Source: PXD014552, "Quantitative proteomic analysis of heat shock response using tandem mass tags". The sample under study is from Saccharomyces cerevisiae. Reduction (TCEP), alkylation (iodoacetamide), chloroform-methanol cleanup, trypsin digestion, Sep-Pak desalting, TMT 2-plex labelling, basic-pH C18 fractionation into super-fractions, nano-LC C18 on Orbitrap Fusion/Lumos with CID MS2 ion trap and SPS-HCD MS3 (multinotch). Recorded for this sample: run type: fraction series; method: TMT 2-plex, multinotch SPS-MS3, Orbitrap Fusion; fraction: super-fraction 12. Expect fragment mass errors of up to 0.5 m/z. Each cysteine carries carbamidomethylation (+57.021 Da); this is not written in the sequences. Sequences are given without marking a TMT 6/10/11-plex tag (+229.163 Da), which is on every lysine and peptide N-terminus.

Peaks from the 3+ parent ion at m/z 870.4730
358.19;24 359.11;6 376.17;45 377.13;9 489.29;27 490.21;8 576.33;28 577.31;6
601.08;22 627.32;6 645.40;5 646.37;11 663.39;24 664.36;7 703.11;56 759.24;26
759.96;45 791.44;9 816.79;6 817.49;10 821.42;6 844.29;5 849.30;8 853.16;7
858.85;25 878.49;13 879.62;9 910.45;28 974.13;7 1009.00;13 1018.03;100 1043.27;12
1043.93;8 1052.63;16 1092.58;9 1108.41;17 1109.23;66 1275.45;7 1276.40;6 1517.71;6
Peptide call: QPPPATYCFLIDVSQSSIK
P(correct): 0.99
Molecular formula: C113[13C]8H191N25[15N]2O34S
Calculated mass: 2608.3977 Da
Precursor error: -0.2 ppm
Protein match: Protein transport protein SEC24 (SEC24, P40482)
Position in protein: 300-318
Precursor neutral mass: 2608.397 Da
Order taken from the database: P2-T6, Y7-L10
Fragment assignments: y1 (376.17), y2 (489.29), y3 (576.33), y4 (663.39), y5 (791.44), y6 (878.49), y8 (1092.58), b1 (358.19), b6 (821.42), b10 2+ (703.11), b11 (1517.71), b11 2+ (759.24), b12 2+ (816.79), b14 2+ (910.45), b15 2+ (974.13), y4-H2O (645.40), b9 2+ or y4-NH3 (646.37), b16-H2O 2+ or b16-NH3 2+ (1009.00), b1 isotope (359.11), y1 isotope (377.13), y2 isotope (490.21), y3 isotope (577.31), y4 isotope (664.36), y6 isotope (879.62)